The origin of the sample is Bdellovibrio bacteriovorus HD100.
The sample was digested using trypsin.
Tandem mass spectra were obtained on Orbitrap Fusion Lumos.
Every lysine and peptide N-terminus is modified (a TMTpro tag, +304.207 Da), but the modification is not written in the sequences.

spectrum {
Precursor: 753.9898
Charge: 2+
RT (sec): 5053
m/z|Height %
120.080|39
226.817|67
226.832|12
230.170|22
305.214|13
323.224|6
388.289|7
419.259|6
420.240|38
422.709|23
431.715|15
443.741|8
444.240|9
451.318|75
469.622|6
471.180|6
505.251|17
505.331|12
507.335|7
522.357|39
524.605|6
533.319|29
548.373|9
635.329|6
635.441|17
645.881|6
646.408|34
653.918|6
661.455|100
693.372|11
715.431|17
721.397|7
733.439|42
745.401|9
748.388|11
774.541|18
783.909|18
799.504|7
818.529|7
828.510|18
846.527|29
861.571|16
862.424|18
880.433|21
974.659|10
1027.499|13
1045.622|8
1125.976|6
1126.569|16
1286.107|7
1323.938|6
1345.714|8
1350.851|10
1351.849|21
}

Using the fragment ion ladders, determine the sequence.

With m/z 753.9898 and charge 2+, the precursor has a neutral mass of 1505.965 Da.

y ions read from the C-terminal end; the starting point is water plus a proton (19.018):
y1 451.318: +432.300 = K(+304.21)
y3 661.455: +210.137 = a gap, perhaps L/I + P
y4 774.541: +113.086 = L/I
y5 861.571: +87.030 = S
y6 974.659: +113.088 = L/I
Difference between MH+ and the last y ion: 532.31 = a gap, perhaps D + L/I, or E + V, or M + P, after taking off the terminal +304.21

Start at 1.007 (a proton) and follow the b series from the N-terminus:
b1 420.240: +419.233 = D with the terminal +304.21
b2 533.319: +113.079 = L/I
b3 646.408: +113.089 = L/I
b4 733.439: +87.031 = S
b5 846.527: +113.088 = L/I
Beyond the last b ion, up to the whole peptide (MH+, less water): 642.43 = an unread stretch

Combined: DLLSL[210.137]K. These steps give only the mass of each gap. I and L are not distinguished.

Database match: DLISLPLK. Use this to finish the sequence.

PL weighs 210.137, for the gap of 210.137.
Peptide mass: 1505.968 Da (calculated).

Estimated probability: 0.99
Assigned peaks: whole tag at 305.214, b1 at 420.240, y1 at 451.318, a2 at 505.331, b2 at 533.319, b3 at 646.408, y3 at 661.455, b4-H2O at 715.431, b4 at 733.439, y4 at 774.541, a5 at 818.529, b5-H2O at 828.510, b5 at 846.527, y5 at 861.571, y6 at 974.659